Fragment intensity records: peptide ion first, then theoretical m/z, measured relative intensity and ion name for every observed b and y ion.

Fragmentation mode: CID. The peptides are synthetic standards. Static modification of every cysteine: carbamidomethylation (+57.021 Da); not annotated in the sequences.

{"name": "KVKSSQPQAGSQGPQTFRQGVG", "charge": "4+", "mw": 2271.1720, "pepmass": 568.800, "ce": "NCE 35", "ions": [[700.0311, 100, "b(20)+++"], [638.3378, 19, "b(18)+++"], [537.2812, 16, "b(16)+++"], [503.5987, 14, "b(15)+++"], [613.8280, 12, "b(12)++"], [681.0240, 12, "b(19)+++"], [733.0540, 11, "b(21)+++"], [642.3387, 11, "b(13)++"], [764.4050, 8, "y(7)+"], [663.3573, 7, "y(6)+"], [516.2889, 6, "y(5)+"], [495.2618, 6, "y(9)++"], [754.8944, 5, "b(15)++"], [477.7720, 4, "b(9)++"], [428.5616, 4, "b(13)+++"], [523.7725, 3, "y(10)++"], [530.3297, 3, "b(5)+"], [442.2534, 3, "b(8)++"], [658.3882, 2, "b(6)+"], [805.4183, 2, "b(16)++"], [382.7061, 2, "y(7)++"], [360.1878, 2, "y(4)+"], [506.2827, 2, "b(10)++"], [586.3041, 2, "b(17)+++"], [759.3764, 2, "y(15)++"], [460.9125, 1, "b(14)+++"], [715.3663, 1, "y(21)+++"], [332.1823, 1, "y(6)++"], [682.3435, 1, "y(20)+++"], [892.4636, 1, "y(8)+"], [443.2976, 1, "b(4)+"], [690.8651, 1, "b(14)++"], [631.3178, 1, "y(12)++"], [378.2242, 1, "b(7)++"], [232.1292, 1, "y(3)+"], [175.1077, 1, "y(2)+"], [228.1707, 1, "b(2)+"], [409.5544, 1, "b(12)+++"], [318.8504, 1, "b(9)+++"], [356.2656, 1, "b(3)+"], [989.5163, 1, "y(9)+"], [337.8576, 1, "b(10)+++"], [954.5367, 1, "b(9)+"], [871.9321, 1, "y(17)++"], [883.4996, 1, "b(8)+"], [177.4481, 1, "b(5)+++"], [1046.5377, 1, "y(10)+"], [295.1714, 1, "b(8)+++"], [915.4481, 1, "y(18)++"], [1049.5431, 1, "b(20)++"], [220.1343, 1, "b(6)+++"], [1098.5902, 1, "b(11)+"], [1011.5582, 1, "b(10)+"], [222.1525, 1, "b(4)++"], [178.6364, 1, "b(3)++"], [1380.7230, 1, "b(14)+"], [1072.5458, 1, "y(21)++"]]}

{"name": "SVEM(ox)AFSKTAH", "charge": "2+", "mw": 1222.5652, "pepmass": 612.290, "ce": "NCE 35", "ions": [[1068.5031, 100, "b(10)+"], [519.2397, 77, "y(9)++"], [543.2885, 65, "y(5)+"], [690.3569, 56, "y(6)+"], [761.3940, 47, "y(7)+"], [454.7184, 41, "y(8)++"], [456.2565, 27, "y(4)+"], [908.4294, 23, "y(8)+"], [534.2228, 21, "b(5)+"], [1037.4720, 19, "y(9)+"], [463.1857, 18, "b(4)+"], [328.1616, 18, "y(3)+"], [499.2366, 17, "b(9)++"], [568.7739, 16, "y(10)++"], [997.4659, 15, "b(9)+"], [227.1139, 12, "y(2)+"], [896.4182, 10, "b(8)+"], [187.1077, 10, "b(2)+"], [316.1503, 10, "b(3)+"], [681.2913, 10, "b(6)+"], [768.3232, 8, "b(7)+"], [381.2007, 6, "y(7)++"], [345.6821, 6, "y(6)++"], [272.1479, 3, "y(5)++"]]}

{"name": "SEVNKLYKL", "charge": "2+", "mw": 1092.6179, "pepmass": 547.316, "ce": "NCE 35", "ions": [[834.4356, 100, "b(7)+"], [439.2789, 74, "y(7)++"], [217.0819, 50, "b(2)+"], [877.5505, 47, "y(7)+"], [778.4822, 41, "y(6)+"], [671.3723, 28, "b(6)+"], [260.1969, 25, "y(2)+"], [423.2602, 19, "y(3)+"], [664.4392, 14, "y(5)+"], [536.3442, 13, "y(4)+"], [481.7689, 12, "b(8)++"], [558.2882, 10, "b(5)+"], [316.1503, 9, "b(3)+"], [430.1932, 8, "b(4)+"], [962.5306, 6, "b(8)+"], [503.8002, 6, "y(8)++"], [389.7447, 4, "y(6)++"], [417.7214, 1, "b(7)++"], [1006.5931, 1, "y(8)+"], [332.7232, 1, "y(5)++"]]}

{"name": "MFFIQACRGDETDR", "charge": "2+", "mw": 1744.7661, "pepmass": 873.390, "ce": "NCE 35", "ions": [[1226.5446, 100, "b(10)+"], [1571.6617, 62, "b(13)+"], [520.2361, 55, "y(4)+"], [1355.5872, 22, "b(11)+"], [426.1846, 20, "b(3)+"], [692.2845, 19, "y(6)+"], [391.1936, 13, "y(3)+"], [1054.4961, 12, "b(8)+"], [279.1162, 8, "b(2)+"], [734.3359, 6, "y(12)++"], [635.2631, 3, "y(5)+"], [1456.6348, 3, "b(12)+"], [1111.5176, 3, "b(9)+"], [539.2687, 3, "b(4)+"], [848.3857, 3, "y(7)+"], [738.3643, 2, "b(6)+"], [540.2303, 2, "y(9)++"], [424.6965, 2, "y(7)++"], [604.2596, 2, "y(10)++"], [667.3272, 2, "b(5)+"], [786.3345, 2, "b(13)++"], [678.2972, 1, "b(11)++"], [898.3950, 1, "b(7)+"], [556.2625, 1, "b(9)++"], [290.1459, 1, "y(2)+"], [527.7517, 1, "b(8)++"], [1079.4535, 1, "y(9)+"], [1320.5961, 1, "y(11)+"], [1008.4163, 1, "y(8)+"], [1614.7329, 1, "y(13)+"]]}

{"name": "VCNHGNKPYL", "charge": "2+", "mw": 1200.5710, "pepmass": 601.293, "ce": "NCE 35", "ions": [[810.3676, 100, "b(7)+"], [535.7454, 91, "b(9)++"], [392.2180, 62, "y(3)+"], [691.3774, 44, "y(6)+"], [551.7585, 33, "y(9)++"], [828.4363, 31, "y(7)+"], [471.7432, 30, "y(8)++"], [942.4792, 29, "y(8)+"], [682.2726, 25, "b(6)+"], [511.2082, 24, "b(4)+"], [454.2138, 22, "b(8)++"], [520.3130, 13, "y(4)+"], [260.1064, 11, "b(2)+"], [295.1652, 10, "y(2)+"], [568.2296, 9, "b(5)+"], [414.7218, 9, "y(7)++"], [634.3559, 5, "y(5)+"], [374.1493, 5, "b(3)+"], [405.6874, 5, "b(7)++"], [907.4203, 4, "b(8)+"], [284.6185, 1, "b(5)++"], [1070.4836, 1, "b(9)+"], [346.1923, 1, "y(6)++"], [1102.5099, 1, "y(9)+"]]}

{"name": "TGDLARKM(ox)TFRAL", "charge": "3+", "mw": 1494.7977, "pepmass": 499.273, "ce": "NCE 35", "ions": [[669.3715, 100, "y(11)++"], [555.3160, 81, "y(9)++"], [611.8581, 78, "y(10)++"], [697.8823, 57, "y(12)++"], [274.1034, 23, "b(3)+"], [519.7975, 10, "y(8)++"], [607.3562, 9, "y(5)+"], [742.4206, 7, "b(7)+"], [387.1874, 6, "b(4)+"], [159.0764, 5, "b(2)+"], [441.7469, 5, "y(7)++"], [445.2317, 5, "b(8)++"], [506.3085, 4, "y(4)+"], [359.2401, 4, "y(3)+"], [754.3916, 3, "y(6)+"], [682.8588, 3, "b(12)++"], [377.6995, 2, "y(6)++"], [458.2245, 2, "b(5)+"], [371.7140, 1, "b(7)++"], [647.3403, 1, "b(11)++"], [614.3256, 1, "b(6)+"], [882.4866, 1, "y(7)+"], [203.1390, 1, "y(2)+"], [307.6665, 1, "b(6)++"], [304.1818, 1, "y(5)++"], [253.6579, 1, "y(4)++"], [990.5037, 1, "b(9)+"], [889.4560, 1, "b(8)+"]]}

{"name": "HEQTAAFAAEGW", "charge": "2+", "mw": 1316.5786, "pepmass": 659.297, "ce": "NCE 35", "ions": [[1056.4745, 100, "b(10)+"], [785.3577, 78, "b(7)+"], [856.3948, 70, "b(8)+"], [927.4319, 69, "b(9)+"], [533.2354, 63, "y(5)+"], [1113.4960, 55, "b(11)+"], [638.2892, 52, "b(6)+"], [557.2516, 50, "b(11)++"], [680.3038, 43, "y(6)+"], [262.1186, 39, "y(2)+"], [462.1983, 38, "y(4)+"], [751.3409, 25, "y(7)+"], [567.2521, 23, "b(5)+"], [391.1612, 22, "y(3)+"], [528.7409, 22, "b(10)++"], [464.2196, 18, "b(9)++"], [205.0972, 12, "y(1)+"], [428.7010, 12, "b(8)++"], [822.3781, 5, "y(8)+"], [496.2150, 4, "b(4)+"], [923.4258, 3, "y(9)+"], [393.1825, 2, "b(7)++"], [395.1674, 2, "b(3)+"], [267.1088, 1, "b(2)+"], [1051.4844, 1, "y(10)+"], [319.6483, 1, "b(6)++"]]}

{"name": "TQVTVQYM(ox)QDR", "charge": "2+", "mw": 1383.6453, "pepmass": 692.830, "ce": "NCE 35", "ions": [[856.3618, 100, "y(6)+"], [1056.4779, 87, "y(8)+"], [1155.5463, 62, "y(9)+"], [728.3032, 55, "y(5)+"], [955.4302, 36, "y(7)+"], [230.1135, 28, "b(2)+"], [565.2399, 23, "y(4)+"], [329.1819, 21, "b(3)+"], [529.2980, 18, "b(5)+"], [657.3566, 18, "b(6)+"], [578.2768, 16, "y(9)++"], [418.2045, 11, "y(3)+"], [430.2296, 10, "b(4)+"], [820.4199, 8, "b(7)+"], [1210.5409, 6, "b(10)+"], [967.4553, 5, "b(8)+"], [1095.5139, 4, "b(9)+"], [290.1459, 3, "y(2)+"], [642.3061, 3, "y(10)++"], [478.2187, 1, "y(7)++"], [528.7426, 1, "y(8)++"], [364.6552, 1, "y(5)++"], [1283.6049, 1, "y(10)+"]]}

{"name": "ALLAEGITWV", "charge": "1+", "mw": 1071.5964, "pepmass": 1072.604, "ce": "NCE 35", "ions": [[955.5247, 100, "b(9)+"], [668.3978, 51, "b(7)+"], [769.4454, 48, "b(8)+"], [555.3137, 15, "b(6)+"], [704.3614, 8, "y(6)+"], [775.3985, 8, "y(7)+"], [888.4825, 6, "y(8)+"], [498.2922, 4, "b(5)+"], [575.3188, 3, "y(5)+"], [369.2496, 2, "b(4)+"], [405.2133, 2, "y(3)+"], [518.2973, 1, "y(4)+"], [304.1656, 1, "y(2)+"], [1001.5666, 1, "y(9)+"]]}

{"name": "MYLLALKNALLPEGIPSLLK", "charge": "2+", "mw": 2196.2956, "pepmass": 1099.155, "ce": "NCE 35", "ions": [[953.5666, 100, "y(9)+"], [1341.7963, 70, "b(12)+"], [1244.7435, 38, "b(11)+"], [1364.8148, 36, "y(13)+"], [557.3657, 33, "y(5)+"], [1066.6506, 29, "y(10)+"], [727.4713, 17, "y(7)+"], [1492.9098, 17, "y(14)+"], [1179.7347, 16, "y(11)+"], [1640.9445, 15, "b(15)+"], [1250.7719, 15, "y(12)+"], [705.4004, 12, "b(6)+"], [592.3163, 10, "b(5)+"], [1131.6594, 10, "b(10)+"], [1018.5754, 8, "b(9)+"], [947.5383, 7, "b(8)+"], [1605.9938, 6, "y(15)+"], [856.5139, 4, "y(8)+"], [833.4954, 4, "b(7)+"], [1677.0309, 4, "y(16)+"], [1470.8389, 3, "b(13)+"], [1033.6348, 3, "y(19)++"], [895.5612, 3, "y(17)++"], [408.1952, 3, "b(3)+"], [671.4018, 2, "b(12)++"], [803.5005, 2, "y(15)++"], [969.5603, 2, "b(18)++"], [521.2792, 2, "b(4)+"], [670.4498, 2, "y(6)+"], [1527.8604, 1, "b(14)+"], [590.3710, 1, "y(11)++"], [913.0182, 1, "b(17)++"], [460.3130, 1, "y(4)+"], [746.9585, 1, "y(14)++"], [869.5022, 1, "b(16)++"], [566.3334, 1, "b(10)++"], [373.2809, 1, "y(3)+"], [764.4338, 1, "b(14)++"], [1790.1150, 1, "y(17)+"], [1938.1133, 1, "b(18)+"], [1825.0292, 1, "b(17)+"], [1737.9972, 1, "b(16)+"], [1903.1991, 1, "y(18)+"]]}

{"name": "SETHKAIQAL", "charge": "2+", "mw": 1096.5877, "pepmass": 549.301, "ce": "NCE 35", "ions": [[483.7538, 100, "b(9)++"], [441.2638, 74, "y(8)++"], [448.2352, 39, "b(8)++"], [767.4046, 39, "b(7)+"], [895.4632, 20, "b(8)+"], [643.4138, 20, "y(6)+"], [780.4727, 15, "y(7)+"], [654.3206, 12, "b(6)+"], [881.5203, 12, "y(8)+"], [390.7400, 11, "y(7)++"], [331.1976, 11, "y(3)+"], [455.1885, 10, "b(4)+"], [217.0819, 10, "b(2)+"], [583.2834, 10, "b(5)+"], [203.1390, 8, "y(2)+"], [384.2060, 7, "b(7)++"], [318.1296, 6, "b(3)+"], [444.2816, 4, "y(4)+"], [515.3188, 3, "y(5)+"], [505.7851, 3, "y(9)++"], [966.5003, 2, "b(9)+"], [327.6639, 2, "b(6)++"], [292.1454, 1, "b(5)++"], [322.2105, 1, "y(6)++"], [1010.5629, 1, "y(9)+"]]}

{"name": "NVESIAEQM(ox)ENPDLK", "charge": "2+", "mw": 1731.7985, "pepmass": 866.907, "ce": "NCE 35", "ions": [[1261.5365, 100, "b(11)+"], [472.2766, 95, "y(4)+"], [1190.5358, 79, "y(10)+"], [1119.4987, 51, "y(9)+"], [990.4561, 33, "y(8)+"], [586.3195, 30, "y(5)+"], [760.3509, 29, "y(13)++"], [1147.4935, 23, "b(10)+"], [715.3621, 22, "y(6)+"], [1586.7003, 22, "b(14)+"], [1390.6519, 16, "y(12)+"], [1018.4510, 15, "b(9)+"], [1473.6162, 11, "b(13)+"], [614.3144, 11, "b(6)+"], [260.1969, 10, "y(2)+"], [743.3570, 9, "b(7)+"], [1303.6199, 9, "y(11)+"], [543.2773, 7, "b(5)+"], [1519.6945, 6, "y(13)+"], [343.1612, 5, "b(3)+"], [375.2238, 5, "y(3)+"], [430.1932, 4, "b(4)+"], [1358.5892, 4, "b(12)+"], [695.8296, 3, "y(12)++"], [871.4156, 2, "b(8)+"], [809.8851, 2, "y(14)++"], [595.7715, 2, "y(10)++"], [652.3135, 1, "y(11)++"], [431.7024, 1, "y(7)++"], [495.7317, 1, "y(8)++"]]}

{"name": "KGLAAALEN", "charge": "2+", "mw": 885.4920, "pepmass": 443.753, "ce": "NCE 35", "ions": [[754.4457, 100, "b(8)+"], [625.4032, 40, "b(7)+"], [512.3191, 18, "b(6)+"], [133.0608, 17, "y(1)+"], [262.1034, 15, "y(2)+"], [370.2449, 12, "b(4)+"], [375.1874, 12, "y(3)+"], [517.2617, 6, "y(5)+"], [377.7265, 5, "b(8)++"], [299.2078, 4, "b(3)+"], [313.2052, 4, "b(7)++"], [186.1237, 3, "b(2)+"], [588.2988, 3, "y(6)+"], [758.4043, 1, "y(8)+"], [701.3828, 1, "y(7)+"], [221.1446, 1, "b(5)++"], [446.2245, 1, "y(4)+"]]}